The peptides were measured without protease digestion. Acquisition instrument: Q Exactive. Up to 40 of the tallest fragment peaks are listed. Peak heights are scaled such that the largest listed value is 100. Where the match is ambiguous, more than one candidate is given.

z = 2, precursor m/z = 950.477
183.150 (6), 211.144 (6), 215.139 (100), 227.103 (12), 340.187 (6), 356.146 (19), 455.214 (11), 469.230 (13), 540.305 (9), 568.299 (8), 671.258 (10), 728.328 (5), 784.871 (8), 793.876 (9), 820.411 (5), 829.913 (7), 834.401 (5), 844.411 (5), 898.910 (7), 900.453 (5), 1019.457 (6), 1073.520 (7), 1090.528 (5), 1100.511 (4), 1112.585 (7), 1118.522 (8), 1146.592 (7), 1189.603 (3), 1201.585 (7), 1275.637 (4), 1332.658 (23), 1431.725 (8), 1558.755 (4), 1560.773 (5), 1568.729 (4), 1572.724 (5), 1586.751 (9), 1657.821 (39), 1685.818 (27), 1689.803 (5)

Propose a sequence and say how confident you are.
LPEEVGEYRQPSGGSVPV (near certain, 99%)

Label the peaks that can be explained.
y2 (215.139), y11 (1146.592), y12 (1275.637), y13 (1332.658), y14 (1431.725), y15 (1560.773), y16 (1689.803), b2 (211.144), b3 (340.187), b4 (469.230), b5 (568.299), b9 (1073.520), b10 (1201.585), b15 (1586.751), b15^2 (793.876), b16 (1685.818), b15-H2O (1568.729), b15-H2O^2 (784.871), b16-H2O^2 (834.401), a2 (183.150), a5 (540.305), a15 (1558.755), a16 (1657.821), int. PE (227.103), int. PEE (356.146), int. PEEV (455.214)

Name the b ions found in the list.
b2, b3, b4, b5, b9, b10, b15 and b16.

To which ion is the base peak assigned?
The ion y2 accounts for m/z 215.139: the last 2 residues (PV), charge 1+.

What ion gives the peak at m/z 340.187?
mz=340.187; ion=b3; description=the first 3 residues (LPE), charge 1+

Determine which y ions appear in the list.
y2, y11, y12, y13, y14, y15 and y16.